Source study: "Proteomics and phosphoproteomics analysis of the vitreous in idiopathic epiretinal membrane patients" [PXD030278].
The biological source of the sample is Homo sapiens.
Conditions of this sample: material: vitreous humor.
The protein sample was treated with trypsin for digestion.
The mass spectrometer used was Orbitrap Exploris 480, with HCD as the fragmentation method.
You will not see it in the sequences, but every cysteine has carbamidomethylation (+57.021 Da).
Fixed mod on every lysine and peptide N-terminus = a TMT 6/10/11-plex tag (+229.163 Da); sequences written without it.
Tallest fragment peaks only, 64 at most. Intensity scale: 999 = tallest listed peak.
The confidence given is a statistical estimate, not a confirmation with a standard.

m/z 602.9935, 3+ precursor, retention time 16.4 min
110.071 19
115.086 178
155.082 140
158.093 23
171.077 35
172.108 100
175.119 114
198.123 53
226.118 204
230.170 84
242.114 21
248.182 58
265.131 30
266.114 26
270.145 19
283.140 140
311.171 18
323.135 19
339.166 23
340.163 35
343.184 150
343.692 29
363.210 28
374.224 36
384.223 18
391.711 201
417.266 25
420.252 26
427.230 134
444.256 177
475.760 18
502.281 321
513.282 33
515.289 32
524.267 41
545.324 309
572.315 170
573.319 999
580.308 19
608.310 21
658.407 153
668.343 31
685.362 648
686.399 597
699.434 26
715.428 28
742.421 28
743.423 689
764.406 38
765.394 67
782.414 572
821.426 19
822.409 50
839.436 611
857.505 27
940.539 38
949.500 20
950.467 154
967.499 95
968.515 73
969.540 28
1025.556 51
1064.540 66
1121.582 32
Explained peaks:
155.08 internal GP
158.09 y1-NH3
171.08 internal P(+15.99)G
175.12 y1
198.12 internal PQ-CO
226.12 internal PQ
230.17 intact tag
242.11 internal P(+15.99)GA
270.15 internal P(+15.99)GV
283.14 internal GPQ
339.17 internal PP(+15.99)GA
340.16 internal GPQG
343.18 y7 2+
374.22 b2
391.71 y8 2+
417.27 a3
427.23 y4-NH3
444.26 y4
502.28 b4
515.29 y5
524.27 y11-NH3 2+
545.32 a5
572.32 y6
573.32 b5
658.41 a6
685.36 y7
686.40 b6
715.43 a7
743.42 b7
765.39 y8-NH3
782.41 y8
822.41 y9-NH3
839.44 y9
950.47 y10-NH3
967.50 y10
1025.56 b10
1064.54 y11
Putative IDs:
1) GSAGALGPQGPP(+15.99)GAP(+15.99)GVR: medium
Observed mass: 1805.959 Da